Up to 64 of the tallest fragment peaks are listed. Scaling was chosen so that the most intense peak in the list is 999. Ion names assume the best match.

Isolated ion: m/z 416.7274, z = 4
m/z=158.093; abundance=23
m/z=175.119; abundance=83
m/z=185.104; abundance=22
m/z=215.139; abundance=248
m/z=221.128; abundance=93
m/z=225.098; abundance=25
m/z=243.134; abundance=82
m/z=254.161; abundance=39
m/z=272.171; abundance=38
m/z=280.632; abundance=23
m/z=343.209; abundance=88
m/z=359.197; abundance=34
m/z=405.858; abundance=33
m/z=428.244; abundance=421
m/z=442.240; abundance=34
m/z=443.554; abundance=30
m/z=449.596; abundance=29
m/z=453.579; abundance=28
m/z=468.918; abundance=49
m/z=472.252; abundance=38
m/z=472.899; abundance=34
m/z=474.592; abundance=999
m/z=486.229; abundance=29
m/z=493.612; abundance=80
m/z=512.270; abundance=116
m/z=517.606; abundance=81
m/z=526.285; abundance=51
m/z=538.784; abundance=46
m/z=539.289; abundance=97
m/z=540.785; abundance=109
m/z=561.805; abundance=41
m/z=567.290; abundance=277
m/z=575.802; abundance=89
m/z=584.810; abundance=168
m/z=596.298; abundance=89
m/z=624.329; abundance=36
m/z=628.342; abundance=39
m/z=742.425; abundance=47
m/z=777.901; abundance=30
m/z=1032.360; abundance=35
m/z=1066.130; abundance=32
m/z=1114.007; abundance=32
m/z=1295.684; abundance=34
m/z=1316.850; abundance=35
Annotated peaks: 175.12 (y_1), 272.17 (y_2), 343.21 (y_3), 472.25 (y_4), 628.34 (y_6), 428.24 (y_8²⁺), 584.81 (y_11²⁺), 442.24 (y_12³⁺), 474.59 (y_13³⁺), 517.61 (y_14³⁺), 243.13 (b_2), 158.09 (y_1-NH3), 254.16 (y_2-H2O), 575.80 (y_11-H2O²⁺), 538.78 (b_10-NH3²⁺), 215.14 (a_2), 567.29 (int. PRSPE)
Peptide: LEPRSPEARGVEAPR [99%]
Monoisotopic mass: 1662.8802 Da; Precursor error: +0.2 ppm; Matched intensity: 68%; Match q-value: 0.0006; Stretches of unproven order: S5-E7, A8-R9, G10-V11

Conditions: The spectra come from peptides that were not subjected to protease digestion. Instrument = Q Exactive.